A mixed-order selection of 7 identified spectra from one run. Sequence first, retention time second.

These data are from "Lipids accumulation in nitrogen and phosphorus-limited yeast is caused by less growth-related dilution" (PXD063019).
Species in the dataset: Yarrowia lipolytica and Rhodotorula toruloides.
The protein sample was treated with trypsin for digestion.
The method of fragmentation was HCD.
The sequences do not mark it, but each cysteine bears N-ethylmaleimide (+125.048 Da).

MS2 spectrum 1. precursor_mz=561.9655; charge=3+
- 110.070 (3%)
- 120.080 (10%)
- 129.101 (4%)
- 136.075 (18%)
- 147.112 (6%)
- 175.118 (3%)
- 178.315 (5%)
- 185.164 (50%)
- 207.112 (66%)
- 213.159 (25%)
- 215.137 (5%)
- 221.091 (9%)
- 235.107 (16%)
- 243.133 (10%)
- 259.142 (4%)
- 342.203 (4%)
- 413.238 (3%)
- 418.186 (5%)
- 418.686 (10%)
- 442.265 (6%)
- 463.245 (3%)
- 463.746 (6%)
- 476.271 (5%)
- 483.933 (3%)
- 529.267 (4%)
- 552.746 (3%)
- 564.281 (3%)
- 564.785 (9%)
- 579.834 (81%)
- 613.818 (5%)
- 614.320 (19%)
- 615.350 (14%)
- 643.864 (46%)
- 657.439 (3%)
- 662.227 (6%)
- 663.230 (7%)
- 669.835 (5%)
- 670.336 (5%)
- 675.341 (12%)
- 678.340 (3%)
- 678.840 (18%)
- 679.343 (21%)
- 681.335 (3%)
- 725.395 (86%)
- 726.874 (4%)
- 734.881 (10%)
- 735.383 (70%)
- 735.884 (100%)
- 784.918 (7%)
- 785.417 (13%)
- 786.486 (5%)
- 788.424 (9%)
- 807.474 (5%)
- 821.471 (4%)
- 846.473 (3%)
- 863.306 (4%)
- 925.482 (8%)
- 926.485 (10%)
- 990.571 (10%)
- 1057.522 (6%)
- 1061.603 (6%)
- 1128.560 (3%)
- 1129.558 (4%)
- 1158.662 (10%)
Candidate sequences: {"SFYGAPAGFEQLLRK": 0.99}
Matched peaks: 120.080 (Imm-F), 129.101 (y1-H2O), 136.075 (Imm-Y), 147.112 (y1), 207.112 (a2), 221.091 (internal YG), 235.107 (b2), 483.933 (y13³⁺), 579.834 (y10²⁺), 615.350 (y11²⁺), 643.864 (y12²⁺), 657.439 (y5), 725.395 (y13²⁺), 786.486 (y6), 990.571 (y8), 1061.603 (y9), 1158.662 (y10)
RT (min): 71.9

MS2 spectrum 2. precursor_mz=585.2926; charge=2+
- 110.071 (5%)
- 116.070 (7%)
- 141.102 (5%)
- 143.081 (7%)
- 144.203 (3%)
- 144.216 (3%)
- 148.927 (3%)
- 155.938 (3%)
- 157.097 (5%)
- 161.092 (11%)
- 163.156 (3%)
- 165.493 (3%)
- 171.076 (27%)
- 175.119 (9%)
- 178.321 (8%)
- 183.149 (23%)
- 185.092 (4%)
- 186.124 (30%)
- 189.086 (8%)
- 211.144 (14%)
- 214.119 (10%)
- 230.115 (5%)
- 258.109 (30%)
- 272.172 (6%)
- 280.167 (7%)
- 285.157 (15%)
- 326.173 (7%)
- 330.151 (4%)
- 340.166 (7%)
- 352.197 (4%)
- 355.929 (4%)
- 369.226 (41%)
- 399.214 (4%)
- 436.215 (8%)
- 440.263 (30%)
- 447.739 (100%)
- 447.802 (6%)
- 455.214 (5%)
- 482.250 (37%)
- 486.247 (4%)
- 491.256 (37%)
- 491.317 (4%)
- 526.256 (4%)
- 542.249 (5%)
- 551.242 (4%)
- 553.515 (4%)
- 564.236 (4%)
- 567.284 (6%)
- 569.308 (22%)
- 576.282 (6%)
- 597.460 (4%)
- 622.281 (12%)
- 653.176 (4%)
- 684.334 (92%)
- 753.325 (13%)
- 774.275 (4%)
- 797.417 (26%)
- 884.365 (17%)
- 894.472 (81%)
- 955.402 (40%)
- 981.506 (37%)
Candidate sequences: {"STSPIDEAPPR": 0.99}
Matched peaks: 157.097 (internal SP-CO), 161.092 (a2), 171.076 (b2-H2O), 175.119 (y1), 183.149 (internal PI-CO), 185.092 (internal SP), 189.086 (b2), 211.144 (internal PI), 258.109 (b3-H2O), 272.172 (y2), 285.157 (y5²⁺), 326.173 (internal PID), 352.197 (y3-NH3), 369.226 (y3), 399.214 (y7²⁺), 440.263 (y4), 447.739 (y8²⁺), 455.214 (internal PIDE), 482.250 (y9-H2O²⁺), 491.256 (y9²⁺), 526.256 (internal PIDEA), 569.308 (y5), 684.334 (y6), 797.417 (y7), 894.472 (y8), 981.506 (y9)
RT (min): 31.9

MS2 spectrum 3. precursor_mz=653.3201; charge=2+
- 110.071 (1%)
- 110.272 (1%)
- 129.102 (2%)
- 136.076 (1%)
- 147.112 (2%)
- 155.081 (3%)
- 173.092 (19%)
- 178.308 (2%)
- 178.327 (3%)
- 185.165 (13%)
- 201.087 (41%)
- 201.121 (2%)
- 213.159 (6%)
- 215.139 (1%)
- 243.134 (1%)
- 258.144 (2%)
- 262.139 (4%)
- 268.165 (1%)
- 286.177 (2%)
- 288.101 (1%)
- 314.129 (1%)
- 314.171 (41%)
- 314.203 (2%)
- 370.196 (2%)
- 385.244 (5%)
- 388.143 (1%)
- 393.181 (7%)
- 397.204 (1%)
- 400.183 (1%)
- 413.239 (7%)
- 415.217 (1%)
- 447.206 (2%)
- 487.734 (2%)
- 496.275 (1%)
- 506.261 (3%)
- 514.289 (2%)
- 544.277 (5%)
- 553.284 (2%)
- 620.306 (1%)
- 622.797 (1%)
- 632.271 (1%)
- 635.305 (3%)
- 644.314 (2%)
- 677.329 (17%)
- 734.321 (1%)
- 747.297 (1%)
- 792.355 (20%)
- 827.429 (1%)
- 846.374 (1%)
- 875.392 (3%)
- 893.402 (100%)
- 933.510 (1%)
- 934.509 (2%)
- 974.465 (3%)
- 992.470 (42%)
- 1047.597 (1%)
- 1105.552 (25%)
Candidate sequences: {"AELVTDGNLMDK": 0.99}
Matched peaks: 129.102 (y1-H2O), 147.112 (y1), 173.092 (a2), 185.165 (internal LV-CO), 201.087 (b2), 201.121 (internal VT), 213.159 (internal LV), 215.139 (internal EL-CO), 243.134 (internal EL), 262.139 (y2), 286.177 (a3), 314.171 (b3), 385.244 (a4), 388.143 (internal TDGN), 393.181 (y3), 400.183 (internal DGNL), 413.239 (b4), 447.206 (y8²⁺), 487.734 (y9-H2O²⁺), 496.275 (b5-H2O), 506.261 (y4), 514.289 (b5), 544.277 (y10-H2O²⁺), 553.284 (y10²⁺), 620.306 (y5), 644.314 (parent-H2O²⁺), 677.329 (y6), 792.355 (y7), 875.392 (y8-H2O), 893.402 (y8), 974.465 (y9-H2O), 992.470 (y9), 1105.552 (y10)
RT (min): 49.0

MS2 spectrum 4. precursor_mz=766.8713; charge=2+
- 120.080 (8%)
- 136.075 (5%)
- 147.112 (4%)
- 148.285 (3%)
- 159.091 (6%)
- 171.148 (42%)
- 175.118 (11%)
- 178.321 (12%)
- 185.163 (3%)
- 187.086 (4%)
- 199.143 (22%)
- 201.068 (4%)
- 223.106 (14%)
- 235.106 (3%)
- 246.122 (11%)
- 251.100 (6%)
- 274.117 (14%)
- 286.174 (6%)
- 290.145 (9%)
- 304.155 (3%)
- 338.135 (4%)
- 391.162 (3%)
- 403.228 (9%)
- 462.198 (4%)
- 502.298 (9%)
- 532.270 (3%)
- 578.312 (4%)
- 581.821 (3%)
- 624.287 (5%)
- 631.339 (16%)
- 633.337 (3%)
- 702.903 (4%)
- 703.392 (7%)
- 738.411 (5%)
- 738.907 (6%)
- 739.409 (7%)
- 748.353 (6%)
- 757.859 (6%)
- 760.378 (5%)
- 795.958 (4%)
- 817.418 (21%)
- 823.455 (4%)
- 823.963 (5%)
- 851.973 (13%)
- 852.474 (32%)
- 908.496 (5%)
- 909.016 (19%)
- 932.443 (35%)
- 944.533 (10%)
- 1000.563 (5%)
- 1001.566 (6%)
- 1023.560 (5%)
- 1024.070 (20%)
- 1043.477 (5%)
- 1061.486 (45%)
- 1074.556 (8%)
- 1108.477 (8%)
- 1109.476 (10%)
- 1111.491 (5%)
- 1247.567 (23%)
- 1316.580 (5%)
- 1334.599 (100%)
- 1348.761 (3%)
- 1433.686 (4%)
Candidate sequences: {"VVSWEDWEVIDR": 0.99}
Matched peaks: 159.091 (Imm-W), 171.148 (a2), 175.118 (y1), 199.143 (b2), 246.122 (internal SW-CO), 274.117 (internal SW), 286.174 (b3), 290.145 (y2), 403.228 (y3), 502.298 (y4), 624.287 (y9²⁺), 631.339 (y5), 757.859 (parent-H2O²⁺), 817.418 (y6), 932.443 (y7), 1043.477 (y8-H2O), 1061.486 (y8), 1247.567 (y9), 1316.580 (y10-H2O), 1334.599 (y10)
RT (min): 77.2

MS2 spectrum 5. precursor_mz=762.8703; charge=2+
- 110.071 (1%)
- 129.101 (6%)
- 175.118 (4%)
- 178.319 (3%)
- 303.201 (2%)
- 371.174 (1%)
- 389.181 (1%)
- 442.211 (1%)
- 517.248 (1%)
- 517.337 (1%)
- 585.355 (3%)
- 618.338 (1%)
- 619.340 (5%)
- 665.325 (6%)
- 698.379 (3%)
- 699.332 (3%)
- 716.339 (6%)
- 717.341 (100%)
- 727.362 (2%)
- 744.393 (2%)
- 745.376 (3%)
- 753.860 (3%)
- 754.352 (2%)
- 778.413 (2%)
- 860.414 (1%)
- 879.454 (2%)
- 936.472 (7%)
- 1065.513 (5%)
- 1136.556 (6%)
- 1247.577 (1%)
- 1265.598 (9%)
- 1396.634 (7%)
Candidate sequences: {"KMEAEGTLPTYER": 0.99}
Matched peaks: 175.118 (y1), 371.174 (b3-H2O), 389.181 (b3), 442.211 (b4-H2O), 665.325 (y5), 753.860 (parent-H2O²⁺), 754.352 (parent-NH3²⁺), 778.413 (y6), 860.414 (b8), 879.454 (y7), 936.472 (y8), 1065.513 (y9), 1136.556 (y10), 1247.577 (y11-H2O), 1265.598 (y11), 1396.634 (y12)
RT (min): 35.4

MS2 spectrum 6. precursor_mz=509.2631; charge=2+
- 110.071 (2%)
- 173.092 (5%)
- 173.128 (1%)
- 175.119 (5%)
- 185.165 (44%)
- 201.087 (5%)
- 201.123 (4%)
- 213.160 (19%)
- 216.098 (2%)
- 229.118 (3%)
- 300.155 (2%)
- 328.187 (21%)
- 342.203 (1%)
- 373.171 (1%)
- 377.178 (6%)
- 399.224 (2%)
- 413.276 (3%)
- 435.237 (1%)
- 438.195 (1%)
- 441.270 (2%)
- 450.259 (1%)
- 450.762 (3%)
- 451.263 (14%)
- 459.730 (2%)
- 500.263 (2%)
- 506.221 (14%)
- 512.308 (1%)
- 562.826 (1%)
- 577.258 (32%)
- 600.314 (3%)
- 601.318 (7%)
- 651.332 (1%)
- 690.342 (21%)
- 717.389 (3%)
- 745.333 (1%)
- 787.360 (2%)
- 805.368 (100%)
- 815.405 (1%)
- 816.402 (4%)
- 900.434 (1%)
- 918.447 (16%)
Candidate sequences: {"VLDLAESDR": 0.99}
Matched peaks: 173.092 (internal AE-CO), 175.119 (y1), 185.165 (a2), 201.087 (internal AE), 201.123 (internal LD-CO), 213.160 (b2), 229.118 (internal LD), 300.155 (internal DLA), 328.187 (b3), 342.203 (internal LDL), 377.178 (y3), 413.276 (a4), 441.270 (b4), 459.730 (y8²⁺), 500.263 (parent-H2O²⁺), 506.221 (y4), 512.308 (b5), 577.258 (y5), 690.342 (y6), 787.360 (y7-H2O), 805.368 (y7), 900.434 (y8-H2O), 918.447 (y8)
RT (min): 39.3

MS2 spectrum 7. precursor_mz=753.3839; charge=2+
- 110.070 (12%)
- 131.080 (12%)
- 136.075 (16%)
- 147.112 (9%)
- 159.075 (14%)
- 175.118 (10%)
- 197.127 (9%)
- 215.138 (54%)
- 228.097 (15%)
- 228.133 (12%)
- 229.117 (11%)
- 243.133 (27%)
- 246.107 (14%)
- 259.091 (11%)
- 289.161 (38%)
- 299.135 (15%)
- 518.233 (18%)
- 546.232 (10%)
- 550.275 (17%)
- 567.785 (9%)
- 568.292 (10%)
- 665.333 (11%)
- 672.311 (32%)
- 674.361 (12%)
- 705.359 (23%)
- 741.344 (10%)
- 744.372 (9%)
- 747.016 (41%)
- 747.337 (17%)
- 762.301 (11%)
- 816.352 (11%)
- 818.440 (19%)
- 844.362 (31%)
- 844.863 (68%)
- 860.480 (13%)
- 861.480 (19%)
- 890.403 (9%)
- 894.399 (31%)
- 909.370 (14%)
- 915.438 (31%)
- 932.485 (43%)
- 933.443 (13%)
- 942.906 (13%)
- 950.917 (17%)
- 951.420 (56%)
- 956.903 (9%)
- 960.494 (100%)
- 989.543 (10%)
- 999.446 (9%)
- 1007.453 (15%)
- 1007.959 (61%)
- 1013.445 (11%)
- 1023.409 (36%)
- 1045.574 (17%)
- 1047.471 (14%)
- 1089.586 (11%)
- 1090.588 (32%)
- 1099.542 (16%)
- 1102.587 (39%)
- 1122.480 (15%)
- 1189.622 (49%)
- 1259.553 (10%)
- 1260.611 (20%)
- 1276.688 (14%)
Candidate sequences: {"SASASGLNLDAMAAVK": 0.99}
Matched peaks: 131.080 (a2), 147.112 (y1), 159.075 (b2), 228.097 (b3-H2O), 246.107 (b3), 299.135 (b4-H2O), 665.333 (y14-H2O²⁺), 674.361 (y14²⁺), 705.359 (y7), 744.372 (parent-H2O²⁺), 818.440 (y8), 932.485 (y9), 1045.574 (y10), 1102.587 (y11), 1189.622 (y12), 1260.611 (b14)
RT (min): 63.0